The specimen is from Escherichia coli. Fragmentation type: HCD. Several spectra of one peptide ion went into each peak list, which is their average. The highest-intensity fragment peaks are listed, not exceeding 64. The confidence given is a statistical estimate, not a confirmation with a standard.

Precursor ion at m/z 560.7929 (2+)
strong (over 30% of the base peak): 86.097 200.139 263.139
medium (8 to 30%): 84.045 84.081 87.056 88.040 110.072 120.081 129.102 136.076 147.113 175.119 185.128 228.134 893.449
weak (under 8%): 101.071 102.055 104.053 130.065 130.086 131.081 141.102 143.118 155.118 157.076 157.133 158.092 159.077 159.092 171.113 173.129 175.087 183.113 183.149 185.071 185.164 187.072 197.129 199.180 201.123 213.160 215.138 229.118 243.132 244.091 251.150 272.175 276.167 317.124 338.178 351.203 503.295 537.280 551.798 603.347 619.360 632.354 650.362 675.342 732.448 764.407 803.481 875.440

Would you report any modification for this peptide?
No modifications to list.

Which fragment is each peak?
- y(1), 147.113
- y(3), 351.203
- y(4), 537.280
- y(5), 650.362
- y(6), 764.407
- y(7), 893.449
- b(2), 228.134
- y(1)-H2O, 129.102
- y(1)-NH3, 130.086
- y(2)-H2O, 276.167
- y(7)-H2O, 875.440
- a(1), 87.056
- a(2), 200.139
- IE-CO internal, 215.138
- IE internal, 243.132
- EN internal, 244.091
- imm. E-H2O, 84.045
- imm. K-NH3, 84.081
- imm. L/I, 86.097
- imm. E, 102.055
- imm. F, 120.081
- imm. W, 159.092

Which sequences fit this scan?
NIENIWGFK - very strong, 99%

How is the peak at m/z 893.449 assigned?
The peak at m/z 893.449 belongs to y(7), i.e. the last 7 residues (ENIWGFK), charge 1+.

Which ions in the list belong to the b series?
b2.

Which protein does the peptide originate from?
Membrane-bound lytic murein transglycosylase C (mltC, P0C066), residues 47 to 55.